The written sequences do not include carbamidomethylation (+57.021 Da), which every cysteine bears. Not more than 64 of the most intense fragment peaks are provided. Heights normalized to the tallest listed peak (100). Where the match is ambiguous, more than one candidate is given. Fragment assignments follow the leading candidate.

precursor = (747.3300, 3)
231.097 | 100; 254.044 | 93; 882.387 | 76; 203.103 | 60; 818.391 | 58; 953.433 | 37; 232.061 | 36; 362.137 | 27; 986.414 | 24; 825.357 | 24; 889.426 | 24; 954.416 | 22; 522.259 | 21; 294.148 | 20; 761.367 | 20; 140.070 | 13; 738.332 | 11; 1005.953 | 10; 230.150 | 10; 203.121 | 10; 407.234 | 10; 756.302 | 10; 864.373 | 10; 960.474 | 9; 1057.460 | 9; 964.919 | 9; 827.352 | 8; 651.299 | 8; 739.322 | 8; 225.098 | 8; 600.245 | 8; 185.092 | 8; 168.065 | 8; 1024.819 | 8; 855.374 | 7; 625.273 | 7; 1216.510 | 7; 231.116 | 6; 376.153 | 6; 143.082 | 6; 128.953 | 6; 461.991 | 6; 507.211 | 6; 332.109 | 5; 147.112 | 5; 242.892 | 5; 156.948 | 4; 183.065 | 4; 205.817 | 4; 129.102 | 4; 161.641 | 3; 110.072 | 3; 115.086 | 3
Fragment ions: y1 (147.112) | y2 (294.148) | y3 (407.234) | y4 (522.259) | y5 (651.299) | y6 (738.332) | y7 (825.357) | y8 (882.387) | y9 (953.433) | b2 (231.097) | b3 (362.137) | b12 (1216.510) | y1-H2O (129.102) | y2-CH4SO (230.150) | y7-CH4SO (761.367) | y8-CH4SO (818.391) | y8-H2O (864.373) | y9-CH4SO (889.426) | b9-H2O++ (507.211) | b12-NH3++ (600.245) | b20-H2O++ (964.919) | a2 (203.103) | internal-AA-CO (115.086) | internal-AA (143.082) | internal-MV-CO (203.121) | internal-SH (225.098) | internal-MV (231.116) | internal-SED (332.109) | internal-DLM(ox) (376.153) | imm. H (110.072)
Shortlist: {"TEMVMSHSQGGAAAGSSEDLM(ox)K": "90%"}
Chemical formula: C88H146N26O36S3
Calculated mass: 2238.9555 Da
Precursor error: +5.6 ppm
Species: Homo sapiens

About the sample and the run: The material is from Homo sapiens. Which fragmentation method? HCD.